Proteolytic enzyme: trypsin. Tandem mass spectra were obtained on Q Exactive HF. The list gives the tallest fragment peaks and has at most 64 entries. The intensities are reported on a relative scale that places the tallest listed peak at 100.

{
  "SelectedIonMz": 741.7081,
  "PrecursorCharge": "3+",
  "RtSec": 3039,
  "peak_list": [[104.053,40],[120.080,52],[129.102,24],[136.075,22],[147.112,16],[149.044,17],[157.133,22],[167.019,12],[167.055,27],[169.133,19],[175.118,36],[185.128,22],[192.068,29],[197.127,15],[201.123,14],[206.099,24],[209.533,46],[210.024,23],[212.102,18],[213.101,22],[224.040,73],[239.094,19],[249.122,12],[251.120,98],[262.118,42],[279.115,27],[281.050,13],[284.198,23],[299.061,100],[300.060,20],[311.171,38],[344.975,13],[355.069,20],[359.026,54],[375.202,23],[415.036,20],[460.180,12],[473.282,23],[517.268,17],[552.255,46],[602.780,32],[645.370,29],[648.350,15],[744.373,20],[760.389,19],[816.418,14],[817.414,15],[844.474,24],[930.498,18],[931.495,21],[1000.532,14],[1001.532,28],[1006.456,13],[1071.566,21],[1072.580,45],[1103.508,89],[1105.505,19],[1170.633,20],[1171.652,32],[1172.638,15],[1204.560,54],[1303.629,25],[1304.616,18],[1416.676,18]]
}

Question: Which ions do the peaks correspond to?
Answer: a2 at 251.120; y10 at 1103.508; y11 at 1204.560; immonium F at 120.080; y10^2+ at 552.255; immonium M at 104.053; y1 at 175.118; y11^2+ at 602.780; y6 at 645.370; b10-H2O at 1001.532; b2 at 279.115; y12 at 1303.629; int IVA at 284.198; y14^2+ at 744.373; y7 at 760.389; y5 at 517.268; y9 at 1006.456

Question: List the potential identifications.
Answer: MFTGSIVALVTPMDDKGAVDR - 0.99
Another precursor seems to contribute: NPVVAALLDDGLQR, charge 2, m/z 740.91; its peaks: b2 at 212.102; b3 at 311.171; y4 at 473.282; y7 at 816.418; y9 at 1000.532; y10 at 1071.566; y11 at 1170.633